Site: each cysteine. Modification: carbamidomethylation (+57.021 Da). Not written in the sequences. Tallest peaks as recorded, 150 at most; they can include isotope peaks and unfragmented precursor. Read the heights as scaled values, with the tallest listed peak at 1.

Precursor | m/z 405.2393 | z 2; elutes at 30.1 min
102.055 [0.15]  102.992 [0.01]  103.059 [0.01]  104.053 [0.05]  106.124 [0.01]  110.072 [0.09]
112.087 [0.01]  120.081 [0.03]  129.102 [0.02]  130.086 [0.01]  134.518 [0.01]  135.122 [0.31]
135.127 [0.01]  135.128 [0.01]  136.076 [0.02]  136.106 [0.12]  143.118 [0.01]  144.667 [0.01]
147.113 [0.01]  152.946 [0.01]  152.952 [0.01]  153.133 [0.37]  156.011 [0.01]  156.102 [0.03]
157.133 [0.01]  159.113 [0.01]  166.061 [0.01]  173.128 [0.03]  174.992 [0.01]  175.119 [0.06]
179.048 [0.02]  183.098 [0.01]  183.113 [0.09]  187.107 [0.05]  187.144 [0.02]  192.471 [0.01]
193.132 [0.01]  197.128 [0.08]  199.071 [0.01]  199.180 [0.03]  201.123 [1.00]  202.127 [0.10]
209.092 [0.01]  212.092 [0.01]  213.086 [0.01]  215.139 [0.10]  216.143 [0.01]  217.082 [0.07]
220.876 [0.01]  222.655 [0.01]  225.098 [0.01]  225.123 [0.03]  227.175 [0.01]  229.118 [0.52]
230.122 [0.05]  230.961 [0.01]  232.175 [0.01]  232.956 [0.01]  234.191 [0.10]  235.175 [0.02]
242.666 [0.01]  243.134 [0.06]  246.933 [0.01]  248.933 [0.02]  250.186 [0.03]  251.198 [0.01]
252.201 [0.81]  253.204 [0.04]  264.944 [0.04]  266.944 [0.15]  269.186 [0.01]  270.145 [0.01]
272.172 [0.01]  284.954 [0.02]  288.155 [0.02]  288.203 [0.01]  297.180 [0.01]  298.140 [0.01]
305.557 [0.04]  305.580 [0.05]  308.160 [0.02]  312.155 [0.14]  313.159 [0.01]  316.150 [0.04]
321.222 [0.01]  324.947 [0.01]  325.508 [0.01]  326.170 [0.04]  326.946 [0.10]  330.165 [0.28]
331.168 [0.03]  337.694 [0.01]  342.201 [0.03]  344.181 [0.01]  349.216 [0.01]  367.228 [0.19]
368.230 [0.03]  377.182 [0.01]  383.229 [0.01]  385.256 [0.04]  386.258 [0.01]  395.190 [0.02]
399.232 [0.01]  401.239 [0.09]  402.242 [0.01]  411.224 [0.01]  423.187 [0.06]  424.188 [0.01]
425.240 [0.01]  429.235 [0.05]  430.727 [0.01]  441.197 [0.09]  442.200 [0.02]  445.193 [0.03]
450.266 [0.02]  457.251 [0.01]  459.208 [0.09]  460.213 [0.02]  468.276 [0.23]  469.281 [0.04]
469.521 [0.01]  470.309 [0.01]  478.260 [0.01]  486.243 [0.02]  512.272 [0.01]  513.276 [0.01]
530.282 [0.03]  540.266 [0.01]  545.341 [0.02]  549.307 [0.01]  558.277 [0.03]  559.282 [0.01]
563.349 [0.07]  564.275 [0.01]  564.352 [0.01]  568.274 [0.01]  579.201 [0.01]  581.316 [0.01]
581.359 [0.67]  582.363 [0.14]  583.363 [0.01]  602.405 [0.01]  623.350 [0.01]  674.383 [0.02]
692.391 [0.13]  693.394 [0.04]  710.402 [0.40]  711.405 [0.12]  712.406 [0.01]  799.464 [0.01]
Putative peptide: TVEDLVK(+6)
How sure: very likely, 95%
Modifications: a heavy SILAC label on K7
Elemental formula: C29[13C]6H62N8O13
Calculated monoisotopic mass: 808.4638 Da
Error: +0.4 ppm
Bond coverage: 5 of 6
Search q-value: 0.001
Neutral mass: 808.464 Da
Order taken from the database: T1-V2
Peak identities:
102.055  imm E
103.059  imm E 13C
135.122  y1-H2O+
136.106  y1-NH3+
153.133  y1+
173.128  a2+
183.113  b2-H2O+
201.123  b2+
202.127  b2+ 13C
234.191  y2-H2O+
235.175  y2-NH3+
252.201  y2+
253.204  y2+ 13C
312.155  b3-H2O+
313.159  b3-H2O+ 13C
330.165  b3+
331.168  b3+ 13C
445.193  b4+
530.282  a5+
540.266  b5-H2O+
558.277  b5+
559.282  b5+ 13C

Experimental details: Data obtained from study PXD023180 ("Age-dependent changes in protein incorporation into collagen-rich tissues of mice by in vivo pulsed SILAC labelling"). Sample source (organism): Mus musculus. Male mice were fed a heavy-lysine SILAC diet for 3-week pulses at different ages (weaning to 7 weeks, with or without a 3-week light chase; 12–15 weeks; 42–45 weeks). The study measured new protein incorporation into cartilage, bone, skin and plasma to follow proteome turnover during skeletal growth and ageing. Conditions of this sample: treatment: pulsed SILAC heavy lysine diet. Peptides were produced with trypsin as the protease. The experiment used HCD for fragmentation.